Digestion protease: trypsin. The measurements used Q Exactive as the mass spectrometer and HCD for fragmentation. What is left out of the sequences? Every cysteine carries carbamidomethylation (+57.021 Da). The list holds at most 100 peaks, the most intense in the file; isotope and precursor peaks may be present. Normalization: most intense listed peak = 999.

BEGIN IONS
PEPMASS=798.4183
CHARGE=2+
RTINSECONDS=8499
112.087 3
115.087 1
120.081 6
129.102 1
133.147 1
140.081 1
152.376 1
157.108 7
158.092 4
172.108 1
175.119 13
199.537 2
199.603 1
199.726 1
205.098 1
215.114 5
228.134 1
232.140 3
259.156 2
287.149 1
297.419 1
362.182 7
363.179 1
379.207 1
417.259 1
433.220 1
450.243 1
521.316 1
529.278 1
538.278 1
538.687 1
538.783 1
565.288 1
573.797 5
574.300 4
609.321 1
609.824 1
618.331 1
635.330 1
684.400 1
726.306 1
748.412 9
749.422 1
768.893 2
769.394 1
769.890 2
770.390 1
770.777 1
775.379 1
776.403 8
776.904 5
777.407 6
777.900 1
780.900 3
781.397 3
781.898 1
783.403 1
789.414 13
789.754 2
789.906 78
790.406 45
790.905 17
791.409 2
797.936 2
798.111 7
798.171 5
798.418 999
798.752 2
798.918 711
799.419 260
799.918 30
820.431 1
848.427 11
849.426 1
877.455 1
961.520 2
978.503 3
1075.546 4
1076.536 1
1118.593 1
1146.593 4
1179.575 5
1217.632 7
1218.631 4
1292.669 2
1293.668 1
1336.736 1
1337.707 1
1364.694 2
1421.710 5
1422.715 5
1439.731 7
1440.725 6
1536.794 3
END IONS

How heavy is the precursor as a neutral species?
1594.822 Da, where the mass equals 2 times (m/z − 1.00728).

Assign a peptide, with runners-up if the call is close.
RFLSNTELNAAFGR
Estimated confidence: confident

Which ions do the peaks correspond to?
112.087 R-NH3 immonium, 120.081 F immonium, 157.108 y1-H2O, 158.092 y1-NH3, 175.119 y1, 205.098 internal FG, 215.114 y2-NH3, 228.134 internal LN, 232.140 y2, 287.149 b2-NH3, 362.182 y3-NH3, 379.207 y3, 417.259 b3, 433.220 y4-NH3, 450.243 y4, 529.278 b9-H2O 2+, 538.278 b9 2+, 538.783 b9 2+ iso1, 565.288 b10-NH3 2+, 573.797 b10 2+, 574.300 b10 2+ iso1, 609.321 b11 2+, 609.824 b11 2+ iso1, 618.331 b5, 635.330 y6, 748.412 y7, 789.414 parent-H2O 2+, 789.906 parent-NH3 2+, 790.406 parent-NH3 2+ iso1, 790.905 parent-NH3 2+ iso2, 791.409 parent-NH3 2+ iso3, 798.418 parent 2+, 798.918 parent 2+ iso1, 799.419 parent 2+ iso2, 799.918 parent 2+ iso3, 820.431 a7, 848.427 b7, 849.426 b7 iso1, 877.455 y8, 961.520 b8, 978.503 y9, 1075.546 b9, 1118.593 a10, 1146.593 b10, 1179.575 y11, 1217.632 b11, 1218.631 b11 iso1, 1292.669 y12, 1293.668 y12 iso1, 1364.694 b12, 1421.710 b13, 1422.715 b13 iso1, 1439.731 y13, 1440.725 y13 iso1

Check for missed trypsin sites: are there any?
Number missed: 1, directly after R1.

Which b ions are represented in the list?
b3, b5, b7, b8, b9, b10, b11, b12 and b13.

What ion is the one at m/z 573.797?
The peak at m/z 573.797 is assigned to b10 2+, which represents the first 10 residues (RFLSNTELNA), charge 2+.

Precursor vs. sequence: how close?
The calculated m/z equals 798.4181; accordingly, the error equals +0.3 ppm.